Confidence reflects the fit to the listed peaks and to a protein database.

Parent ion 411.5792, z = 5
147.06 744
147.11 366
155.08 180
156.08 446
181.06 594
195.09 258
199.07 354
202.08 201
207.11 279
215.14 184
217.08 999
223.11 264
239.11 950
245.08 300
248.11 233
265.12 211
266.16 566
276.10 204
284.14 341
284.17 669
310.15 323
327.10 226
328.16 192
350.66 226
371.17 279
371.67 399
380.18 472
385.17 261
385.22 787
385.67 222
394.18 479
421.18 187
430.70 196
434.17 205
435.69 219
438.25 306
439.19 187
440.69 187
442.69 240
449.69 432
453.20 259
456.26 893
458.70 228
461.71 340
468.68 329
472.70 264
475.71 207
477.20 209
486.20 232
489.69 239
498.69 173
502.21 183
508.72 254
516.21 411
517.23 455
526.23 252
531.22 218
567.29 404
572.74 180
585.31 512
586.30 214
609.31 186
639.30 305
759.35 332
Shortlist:
1. DEYERHNSYTC(pam)EATHK [90%]
Mods: propionamide on C11
Elemental formula: C85H124N26O32S
Theoretical neutral mass: 2052.8596 Da
Error: +0.0 ppm
Matched intensity: 40%
Bond coverage: 10 of 15
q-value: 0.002
Residues the ladder does not order: D1-E2, Y3-N7
Fragment matches:
ion	m/z
y1	147.11
a2	217.08
b2	245.08
y2-H2O	266.16
y2	284.17
internal-ATH	310.15
y6-H2O 2+	371.17
y6-NH3 2+	371.67
y6 2+	380.18
y3	385.22
y7 2+	430.70
y4-H2O	438.25
internal-EATH	439.19
y4	456.26
b7 2+	472.70
b8 2+	516.21
y5-H2O	567.29
y5	585.31
y6	759.35

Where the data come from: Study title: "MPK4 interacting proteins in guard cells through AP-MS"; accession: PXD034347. Taxonomy: Arabidopsis thaliana. Digestion enzyme: trypsin. Spectra were acquired by HCD fragmentation; the instrument was Q Exactive.